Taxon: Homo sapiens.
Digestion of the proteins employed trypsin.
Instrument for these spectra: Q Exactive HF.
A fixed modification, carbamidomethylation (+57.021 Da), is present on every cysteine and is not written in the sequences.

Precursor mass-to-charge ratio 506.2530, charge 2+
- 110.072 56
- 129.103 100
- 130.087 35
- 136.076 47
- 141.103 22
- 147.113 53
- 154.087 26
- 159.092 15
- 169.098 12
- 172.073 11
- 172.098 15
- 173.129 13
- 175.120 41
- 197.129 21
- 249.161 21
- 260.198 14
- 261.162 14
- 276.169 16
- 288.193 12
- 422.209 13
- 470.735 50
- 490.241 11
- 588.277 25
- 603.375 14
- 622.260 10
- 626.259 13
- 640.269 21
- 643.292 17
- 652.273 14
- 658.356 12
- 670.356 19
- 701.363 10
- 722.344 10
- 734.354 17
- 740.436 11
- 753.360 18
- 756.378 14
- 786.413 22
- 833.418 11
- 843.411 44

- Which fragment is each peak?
  * 175.120 = y1+ +R
* 490.241 = y6+
* 643.292 = y7+ +H(ox)
* 756.378 = y8+ +I
* 843.411 = y9+ +S
* 422.209 = y9++
* 470.735 = y10++ +P
* 169.098 = b2+ +AP
* 141.103 = a2+
* 110.072 = imm(H)

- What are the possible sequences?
  APSIH(ox)GGSGGR (90%)

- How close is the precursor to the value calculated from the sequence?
  The theoretical value, m/z 506.2520, yields a relative error of +2.1 ppm.

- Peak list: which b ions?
  b2.

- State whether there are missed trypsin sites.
  Zero missed sites.

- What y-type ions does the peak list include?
  y1, y6, y7, y8, y9 and y10.